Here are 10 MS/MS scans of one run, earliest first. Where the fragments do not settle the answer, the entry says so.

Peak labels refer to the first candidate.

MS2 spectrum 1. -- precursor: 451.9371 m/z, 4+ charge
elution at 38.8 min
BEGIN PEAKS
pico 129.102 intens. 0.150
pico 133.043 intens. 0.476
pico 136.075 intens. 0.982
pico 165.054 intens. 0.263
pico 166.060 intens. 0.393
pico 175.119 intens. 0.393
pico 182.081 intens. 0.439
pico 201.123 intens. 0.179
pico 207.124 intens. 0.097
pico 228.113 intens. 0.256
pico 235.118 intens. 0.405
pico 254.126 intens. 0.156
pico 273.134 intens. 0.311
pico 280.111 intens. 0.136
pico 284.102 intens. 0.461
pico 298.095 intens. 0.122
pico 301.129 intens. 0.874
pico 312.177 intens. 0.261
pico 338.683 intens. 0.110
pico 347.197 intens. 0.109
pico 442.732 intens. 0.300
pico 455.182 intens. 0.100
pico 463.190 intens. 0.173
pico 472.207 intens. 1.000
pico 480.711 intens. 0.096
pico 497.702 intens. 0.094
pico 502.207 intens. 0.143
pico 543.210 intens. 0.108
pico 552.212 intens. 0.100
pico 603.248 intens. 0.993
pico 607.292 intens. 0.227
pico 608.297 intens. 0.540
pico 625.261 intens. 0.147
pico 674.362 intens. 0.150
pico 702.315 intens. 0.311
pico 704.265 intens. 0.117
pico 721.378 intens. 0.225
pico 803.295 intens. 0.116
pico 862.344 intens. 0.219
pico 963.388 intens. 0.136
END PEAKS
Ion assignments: 175.119 y1 +R; 312.177 y2 +H; 472.207 y3 +C(cam); 603.248 y4 +M; 702.315 y5 +V; 862.344 y6 +C(cam); 963.388 y7 +T; 502.207 y11^3+; 301.129 b2 +YH; 552.212 b8^2+; 455.182 y3-NH3; 463.190 b7-H2O^2+; 543.210 b8-H2O^2+; 273.134 a2; 207.124 int(HP-CO); 235.118 int(HP); 298.095 int(HC(cam)); 803.295 int(PHC(cam)FTC(cam)); 133.043 imm C(cam); 136.075 imm Y
Sequences that fit:
#1 YHPHC(cam)FTC(cam)VMC(cam)HR, 99%
Calculated monoisotopic mass: 1803.7214 Da; Source protein: Lipoma-preferred partner (LPP, Q93052)

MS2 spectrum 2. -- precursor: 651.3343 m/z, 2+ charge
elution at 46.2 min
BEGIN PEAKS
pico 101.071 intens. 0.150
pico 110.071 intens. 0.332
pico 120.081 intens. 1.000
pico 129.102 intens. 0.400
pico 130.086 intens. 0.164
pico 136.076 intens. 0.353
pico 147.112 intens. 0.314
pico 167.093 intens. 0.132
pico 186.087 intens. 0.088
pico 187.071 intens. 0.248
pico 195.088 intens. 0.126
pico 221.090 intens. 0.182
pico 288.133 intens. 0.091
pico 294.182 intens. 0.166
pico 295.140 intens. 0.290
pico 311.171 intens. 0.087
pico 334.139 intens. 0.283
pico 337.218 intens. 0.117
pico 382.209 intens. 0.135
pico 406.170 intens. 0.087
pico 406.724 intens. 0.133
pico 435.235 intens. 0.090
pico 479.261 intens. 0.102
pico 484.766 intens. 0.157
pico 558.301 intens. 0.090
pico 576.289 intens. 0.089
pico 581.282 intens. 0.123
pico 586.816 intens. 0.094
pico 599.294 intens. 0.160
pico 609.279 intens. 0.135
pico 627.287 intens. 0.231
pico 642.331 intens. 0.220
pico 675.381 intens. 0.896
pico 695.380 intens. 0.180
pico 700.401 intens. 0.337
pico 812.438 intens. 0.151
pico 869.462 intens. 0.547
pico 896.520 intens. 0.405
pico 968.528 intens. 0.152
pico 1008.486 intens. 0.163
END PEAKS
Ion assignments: 147.112 y1 +K; 294.182 y2 +F; 479.261 y4 +NA; 675.381 y6 +PV; 812.438 y7 +H; 406.724 y7^2+; 869.462 y8 +G; 435.235 y8^2+; 968.528 y9 +V; 484.766 y9^2+; 558.301 y10^2+ +F; 586.816 y11^2+ +G; 187.071 b2 +EG; 334.139 b3 +F; 627.287 b6 +VGH; 1008.486 b10; 129.102 y1-H2O; 130.086 y1-NH3; 609.279 b6-H2O; 599.294 a6; 642.331 p-H2O^2+; 167.093 int(GH-CO); 186.087 int(NA); 195.088 int(GH); 311.171 int(PVN); 382.209 int(PVNA); 110.071 imm H; 120.081 imm F
Sequences that fit:
#1 EGFVGHPVNAFK, 99%
Calculated monoisotopic mass: 1300.6564 Da; Source protein: Prolyl 4-hydroxylase subunit alpha-1 (P4HA1, P13674)

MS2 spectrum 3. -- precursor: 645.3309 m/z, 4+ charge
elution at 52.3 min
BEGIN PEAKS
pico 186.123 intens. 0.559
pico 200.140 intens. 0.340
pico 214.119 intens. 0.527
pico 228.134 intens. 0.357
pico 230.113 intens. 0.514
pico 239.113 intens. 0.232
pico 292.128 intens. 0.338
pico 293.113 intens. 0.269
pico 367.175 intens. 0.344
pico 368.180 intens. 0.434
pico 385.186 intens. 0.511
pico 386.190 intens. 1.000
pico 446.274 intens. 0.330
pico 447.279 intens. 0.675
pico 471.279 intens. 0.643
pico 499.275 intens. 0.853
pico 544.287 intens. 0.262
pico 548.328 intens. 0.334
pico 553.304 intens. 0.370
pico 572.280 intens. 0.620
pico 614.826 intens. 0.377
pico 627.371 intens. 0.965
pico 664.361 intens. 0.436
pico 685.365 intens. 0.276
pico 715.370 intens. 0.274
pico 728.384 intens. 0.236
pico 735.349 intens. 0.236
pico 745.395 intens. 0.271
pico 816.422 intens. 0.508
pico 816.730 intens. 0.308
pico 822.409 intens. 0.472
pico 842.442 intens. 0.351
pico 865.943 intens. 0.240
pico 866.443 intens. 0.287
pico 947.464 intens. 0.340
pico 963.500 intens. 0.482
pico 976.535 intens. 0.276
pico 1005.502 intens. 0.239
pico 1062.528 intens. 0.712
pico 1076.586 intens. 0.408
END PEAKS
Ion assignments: 614.826 y10^2+; 664.361 y11^2+ +V; 728.384 y12^2+ +Q; 865.943 y15^2+ +SST; 947.464 y16^2+ +Y; 715.370 y18^3+ +HL; 822.409 y21^3+ +GYT; 572.280 b5; 685.365 b6 +L; 292.128 y2-H2O; 293.113 y2-NH3; 386.190 y6-H2O^2+; 544.287 a5; 866.443 y15^2+ 13C
Sequences that fit:
#1 LGYTHLYSSTQVSVRPLQHTQY, 90%
Calculated monoisotopic mass: 2577.2976 Da; Source protein: Dolichyl-diphosphooligosaccharide--protein glycosyltransferase 48 kDa subunit (DDOST, P39656)

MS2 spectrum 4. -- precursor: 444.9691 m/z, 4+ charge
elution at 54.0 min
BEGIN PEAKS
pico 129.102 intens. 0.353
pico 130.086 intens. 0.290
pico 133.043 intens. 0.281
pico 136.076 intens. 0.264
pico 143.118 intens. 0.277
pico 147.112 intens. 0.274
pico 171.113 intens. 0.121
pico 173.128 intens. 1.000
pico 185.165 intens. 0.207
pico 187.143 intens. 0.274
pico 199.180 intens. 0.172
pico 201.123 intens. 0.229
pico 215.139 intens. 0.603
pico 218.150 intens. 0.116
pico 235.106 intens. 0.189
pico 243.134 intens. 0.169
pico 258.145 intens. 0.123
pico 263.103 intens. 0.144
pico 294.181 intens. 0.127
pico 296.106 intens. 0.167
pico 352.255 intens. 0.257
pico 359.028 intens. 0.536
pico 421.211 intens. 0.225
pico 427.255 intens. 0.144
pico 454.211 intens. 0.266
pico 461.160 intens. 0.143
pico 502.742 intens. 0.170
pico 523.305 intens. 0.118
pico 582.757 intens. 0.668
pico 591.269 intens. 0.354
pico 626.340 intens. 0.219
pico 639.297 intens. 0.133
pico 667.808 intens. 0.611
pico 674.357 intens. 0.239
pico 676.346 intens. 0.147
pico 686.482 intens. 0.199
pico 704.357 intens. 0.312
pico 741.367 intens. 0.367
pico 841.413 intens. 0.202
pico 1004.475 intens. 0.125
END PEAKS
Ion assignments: 147.112 y1 +K; 294.181 y2 +F; 454.211 y3 +C(cam); 591.269 y4 +H; 704.357 y5 +L; 841.413 y6 +H; 421.211 y6^2+; 1004.475 y7 +Y; 502.742 y7^2+; 582.757 y8^2+ +C(cam); 639.297 y9^2+ +L; 667.808 y10^2+ +G; 243.134 b2 +IE; 129.102 y1-H2O; 130.086 y1-NH3; 215.139 a2; 143.118 int(LG-CO); 171.113 int(LG); 173.128 int(SL-CO); 201.123 int(SL); 258.145 int(SLG); 461.160 int(C(cam)YH); 133.043 imm C(cam); 136.076 imm Y
Sequences that fit:
#1 IESLGLC(cam)YHLHC(cam)FK, 99%
Calculated monoisotopic mass: 1775.8487 Da; Source protein: LIM domain only protein 7 (LMO7, Q8WWI1)

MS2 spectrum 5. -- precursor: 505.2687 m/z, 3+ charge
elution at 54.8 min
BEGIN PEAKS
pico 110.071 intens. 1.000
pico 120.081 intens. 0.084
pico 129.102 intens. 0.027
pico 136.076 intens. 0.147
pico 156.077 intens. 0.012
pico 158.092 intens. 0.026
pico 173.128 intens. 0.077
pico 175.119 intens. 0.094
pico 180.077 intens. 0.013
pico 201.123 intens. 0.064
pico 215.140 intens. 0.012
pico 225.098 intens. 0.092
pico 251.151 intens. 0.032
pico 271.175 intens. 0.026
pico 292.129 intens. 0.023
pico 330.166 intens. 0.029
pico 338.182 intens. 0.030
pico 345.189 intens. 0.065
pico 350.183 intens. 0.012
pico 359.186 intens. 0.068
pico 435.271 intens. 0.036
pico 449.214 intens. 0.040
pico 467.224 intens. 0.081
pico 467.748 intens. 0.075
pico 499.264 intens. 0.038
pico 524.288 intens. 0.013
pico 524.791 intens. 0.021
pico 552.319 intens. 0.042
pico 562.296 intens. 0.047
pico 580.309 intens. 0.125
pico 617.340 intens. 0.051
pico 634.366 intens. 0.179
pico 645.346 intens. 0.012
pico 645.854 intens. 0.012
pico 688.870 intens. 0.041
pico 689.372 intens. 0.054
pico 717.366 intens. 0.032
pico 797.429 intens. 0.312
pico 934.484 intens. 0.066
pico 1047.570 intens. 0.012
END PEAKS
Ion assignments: 175.119 y1 +R; 435.271 y3 +FL; 634.366 y5 +QA; 797.429 y6 +Y; 934.484 y7 +H; 467.748 y7^2+; 1047.570 y8 +L; 524.288 y8^2+; 645.346 y10^2+ +LE; 688.870 y11^2+ +S; 225.098 b2 +HS; 338.182 b3 +L; 467.224 b4 +E; 580.309 b5 +L; 717.366 b6 +H; 359.186 b6^2+; 158.092 y1-NH3; 271.175 y2-NH3; 617.340 y5-NH3; 449.214 b4-H2O; 562.296 b5-H2O; 350.183 b6-H2O^2+; 689.372 a6; 499.264 p-H2O^3+; 173.128 int(SL-CO); 201.123 int(SL); 251.151 int(LH); 292.129 int(YQ); 330.166 int(SLE); 110.071 imm H; 120.081 imm F; 136.076 imm Y
Sequences that fit:
#1 HSLELHYQAFLR, 99%
Calculated monoisotopic mass: 1512.7837 Da; Source protein: Plectin (PLEC, Q15149)

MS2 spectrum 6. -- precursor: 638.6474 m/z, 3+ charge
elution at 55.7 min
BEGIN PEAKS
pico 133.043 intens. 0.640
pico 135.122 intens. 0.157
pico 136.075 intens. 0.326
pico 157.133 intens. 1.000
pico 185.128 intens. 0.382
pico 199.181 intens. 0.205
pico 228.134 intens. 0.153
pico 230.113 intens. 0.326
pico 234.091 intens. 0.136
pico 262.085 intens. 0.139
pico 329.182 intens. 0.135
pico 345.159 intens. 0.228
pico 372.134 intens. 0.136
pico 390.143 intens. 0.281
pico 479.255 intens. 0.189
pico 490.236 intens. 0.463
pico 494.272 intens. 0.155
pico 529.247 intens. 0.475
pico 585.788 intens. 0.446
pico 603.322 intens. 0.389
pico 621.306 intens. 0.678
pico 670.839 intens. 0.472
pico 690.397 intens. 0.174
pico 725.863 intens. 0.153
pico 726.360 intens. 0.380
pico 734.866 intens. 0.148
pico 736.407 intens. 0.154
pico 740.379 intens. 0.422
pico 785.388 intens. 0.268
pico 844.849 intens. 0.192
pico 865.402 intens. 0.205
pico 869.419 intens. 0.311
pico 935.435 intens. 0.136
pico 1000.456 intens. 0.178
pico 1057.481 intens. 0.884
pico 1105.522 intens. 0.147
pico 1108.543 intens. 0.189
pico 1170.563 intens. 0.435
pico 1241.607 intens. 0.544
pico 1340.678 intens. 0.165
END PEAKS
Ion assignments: 490.236 y4; 603.322 y5 +L; 740.379 y6 +H; 869.419 y7 +E; 1000.456 y8 +M; 1057.481 y9 +G; 529.247 y9^2+; 1170.563 y10 +L; 585.788 y10^2+; 1241.607 y11 +A; 621.306 y11^2+; 1340.678 y12 +V; 670.839 y12^2+; 734.866 y13^2+ +Q; 785.388 y14^2+ +T; 865.402 y15^2+ +C(cam); 185.128 b2 +AL; 345.159 b3 +C(cam); 725.863 y13-H2O^2+; 726.360 b7-H2O; 157.133 a2; 228.134 int(QV); 230.113 int(TQ); 234.091 int(C(cam)T-CO); 262.085 int(C(cam)T); 329.182 int(TQV); 372.134 int(C(cam)TQ-H2O); 390.143 int(C(cam)TQ); 133.043 imm C(cam)
Sequences that fit:
#1 ALC(cam)TQVALGMEHLSNNR, 99%
Calculated monoisotopic mass: 1912.9248 Da; Source protein: Inactive tyrosine-protein kinase 7 (PTK7, Q13308)

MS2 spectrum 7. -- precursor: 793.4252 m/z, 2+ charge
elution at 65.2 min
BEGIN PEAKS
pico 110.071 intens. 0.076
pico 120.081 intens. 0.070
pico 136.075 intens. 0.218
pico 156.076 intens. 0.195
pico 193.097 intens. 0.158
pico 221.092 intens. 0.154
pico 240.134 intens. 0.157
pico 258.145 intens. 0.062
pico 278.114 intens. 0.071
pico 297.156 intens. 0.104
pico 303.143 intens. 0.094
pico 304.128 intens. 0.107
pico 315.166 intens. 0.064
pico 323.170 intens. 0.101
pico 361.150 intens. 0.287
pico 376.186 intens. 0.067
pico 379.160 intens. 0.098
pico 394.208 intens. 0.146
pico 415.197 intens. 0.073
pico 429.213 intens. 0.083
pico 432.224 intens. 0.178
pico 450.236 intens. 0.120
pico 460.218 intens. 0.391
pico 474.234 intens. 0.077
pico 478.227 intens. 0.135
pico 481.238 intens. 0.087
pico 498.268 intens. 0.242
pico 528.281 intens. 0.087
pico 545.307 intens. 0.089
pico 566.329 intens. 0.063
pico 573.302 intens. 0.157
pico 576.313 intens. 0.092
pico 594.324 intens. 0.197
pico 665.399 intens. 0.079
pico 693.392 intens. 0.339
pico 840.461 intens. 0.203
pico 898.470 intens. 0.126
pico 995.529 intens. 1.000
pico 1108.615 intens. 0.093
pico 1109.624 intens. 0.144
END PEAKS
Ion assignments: 156.076 y1 +H; 303.143 y2 +F; 898.470 y8; 995.529 y9 +P; 498.268 y9^2+; 1108.615 y10 +I; 221.092 b2 +GY; 278.114 b3 +G; 379.160 b4 +T; 478.227 b5 +V; 361.150 b4-H2O; 460.218 b5-H2O; 573.302 b6-H2O; 193.097 a2; 450.236 a5; 240.134 int(GTV-H2O); 258.145 int(GTV); 297.156 int(PQA); 323.170 int(PPQ); 394.208 int(PPQA); 481.238 int(PPQAS); 594.324 int(PPQASL); 110.071 imm H; 120.081 imm F; 136.075 imm Y
Sequences that fit:
#1 GYGTVIPPQASLVFH, 99%
Calculated monoisotopic mass: 1584.8300 Da; Source protein: Peptidyl-prolyl cis-trans isomerase FKBP10 (FKBP10, Q96AY3)

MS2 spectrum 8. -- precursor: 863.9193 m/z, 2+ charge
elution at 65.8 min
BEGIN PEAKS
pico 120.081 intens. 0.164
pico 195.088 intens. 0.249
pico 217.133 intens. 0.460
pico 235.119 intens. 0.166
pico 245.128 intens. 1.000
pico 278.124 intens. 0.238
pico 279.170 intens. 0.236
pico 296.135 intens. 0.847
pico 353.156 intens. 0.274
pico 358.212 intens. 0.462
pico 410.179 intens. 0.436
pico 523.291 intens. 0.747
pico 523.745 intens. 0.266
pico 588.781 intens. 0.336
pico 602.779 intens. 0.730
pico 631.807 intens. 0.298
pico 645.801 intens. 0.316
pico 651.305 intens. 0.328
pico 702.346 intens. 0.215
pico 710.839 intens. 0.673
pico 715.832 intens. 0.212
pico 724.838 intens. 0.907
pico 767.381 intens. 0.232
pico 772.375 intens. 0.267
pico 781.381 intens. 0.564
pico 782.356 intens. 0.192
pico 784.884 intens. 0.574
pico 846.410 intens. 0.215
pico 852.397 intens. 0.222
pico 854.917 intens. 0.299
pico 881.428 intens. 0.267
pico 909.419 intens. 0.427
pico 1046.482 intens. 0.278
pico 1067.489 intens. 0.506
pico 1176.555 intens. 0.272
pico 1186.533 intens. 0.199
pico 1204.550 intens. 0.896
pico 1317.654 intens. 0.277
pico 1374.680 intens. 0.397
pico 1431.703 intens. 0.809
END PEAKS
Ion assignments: 279.170 y2 +LF; 523.291 y4 +PF; 846.410 y7 +ADH; 1317.654 y11; 1374.680 y12 +G; 1431.703 y13 +G; 784.884 y14^2+ +H; 296.135 b3 +TGH; 353.156 b4 +G; 410.179 b5 +G; 782.356 b8 +PQF; 881.428 b9 +V; 1067.489 b11 +AD; 1204.550 b12 +H; 602.779 b12^2+; 651.305 b13^2+ +P; 724.838 b14^2+ +F; 781.381 b15^2+ +L; 278.124 b3-H2O; 1186.533 b12-H2O; 715.832 b14-H2O^2+; 772.375 b15-H2O^2+; 1176.555 a12; 854.917 p-H2O^2+; 195.088 int(GH); 217.133 int(PF-CO); 235.119 int(HP); 245.128 int(PF); 358.212 int(PFL); 120.081 imm F
Sequences that fit:
#1 TGHGGPQFVADHPFLF, 99%
Calculated monoisotopic mass: 1725.8263 Da; Source protein: Plasminogen activator inhibitor 2 (SERPINB2, P05120)

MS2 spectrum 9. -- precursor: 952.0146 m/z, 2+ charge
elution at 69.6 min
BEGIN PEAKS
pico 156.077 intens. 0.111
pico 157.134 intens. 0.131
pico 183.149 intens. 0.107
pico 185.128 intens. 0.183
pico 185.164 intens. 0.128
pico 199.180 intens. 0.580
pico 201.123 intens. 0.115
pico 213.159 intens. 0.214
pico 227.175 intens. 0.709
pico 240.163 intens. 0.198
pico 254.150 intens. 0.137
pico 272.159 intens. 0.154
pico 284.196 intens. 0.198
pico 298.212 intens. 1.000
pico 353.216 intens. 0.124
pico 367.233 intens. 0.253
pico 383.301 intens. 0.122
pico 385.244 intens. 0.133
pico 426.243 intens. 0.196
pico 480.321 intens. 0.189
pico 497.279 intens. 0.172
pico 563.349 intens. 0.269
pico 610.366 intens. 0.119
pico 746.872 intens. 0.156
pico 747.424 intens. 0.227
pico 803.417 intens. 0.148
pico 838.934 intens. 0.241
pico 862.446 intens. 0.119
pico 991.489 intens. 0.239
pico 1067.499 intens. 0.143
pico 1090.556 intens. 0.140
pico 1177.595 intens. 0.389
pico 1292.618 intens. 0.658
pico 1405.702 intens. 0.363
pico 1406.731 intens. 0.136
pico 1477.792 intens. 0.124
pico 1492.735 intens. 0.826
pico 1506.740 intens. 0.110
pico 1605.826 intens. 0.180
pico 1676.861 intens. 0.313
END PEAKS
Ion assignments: 156.077 y1 +H
Sequences that fit:
#1 TPVLSIDRPTDLPLTQH, 55%
#2 something else, 45%

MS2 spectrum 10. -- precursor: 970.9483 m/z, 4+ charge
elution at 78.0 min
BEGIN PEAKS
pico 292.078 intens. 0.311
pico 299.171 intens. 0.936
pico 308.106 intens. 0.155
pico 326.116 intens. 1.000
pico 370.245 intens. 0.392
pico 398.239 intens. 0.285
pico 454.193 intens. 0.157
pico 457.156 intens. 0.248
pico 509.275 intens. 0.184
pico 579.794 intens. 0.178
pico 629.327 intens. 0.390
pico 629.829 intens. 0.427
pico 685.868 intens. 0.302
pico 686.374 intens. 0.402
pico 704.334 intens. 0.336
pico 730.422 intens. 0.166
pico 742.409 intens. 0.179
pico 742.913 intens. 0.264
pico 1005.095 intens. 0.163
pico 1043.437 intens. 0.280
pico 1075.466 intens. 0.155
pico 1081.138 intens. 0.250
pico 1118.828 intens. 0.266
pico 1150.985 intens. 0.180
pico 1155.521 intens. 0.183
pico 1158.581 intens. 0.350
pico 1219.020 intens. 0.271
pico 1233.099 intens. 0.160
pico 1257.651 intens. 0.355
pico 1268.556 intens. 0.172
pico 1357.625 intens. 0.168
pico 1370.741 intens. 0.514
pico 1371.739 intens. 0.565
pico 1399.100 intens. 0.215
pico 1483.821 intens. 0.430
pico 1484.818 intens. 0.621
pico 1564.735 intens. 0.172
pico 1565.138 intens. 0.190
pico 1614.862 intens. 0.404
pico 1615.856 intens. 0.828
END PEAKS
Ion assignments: 454.193 y5; 704.334 y7 +HL; 1357.625 y12; 1219.020 y22^2+; 1268.556 y23^2+ +V; 1399.100 y26^2+ +GGF; 1005.095 y28^3+ +TD; 1043.437 y29^3+ +D; 1081.138 y30^3+ +L; 1118.828 y31^3+ +L; 299.171 b3 +LAN; 398.239 b4 +V; 509.275 b5-NH3; 370.245 a4
Sequences that fit:
#1 LANVQLLDTDGGFVHSDGAISC(cam)HDMFDFLHLTGGGY as its M+1 isotope, 75%
#2 LANVQ(deam)LLDTDGGFVHSDGAISC(cam)HDMFDFLHLTGGGY, 10%
Deamidation and a 13C precursor both add about 1 Da.
Source protein: Platelet-activating factor acetylhydrolase IB subunit alpha2 (PAFAH1B2, P68402)

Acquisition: organism=Homo sapiens. Fragmentation by HCD.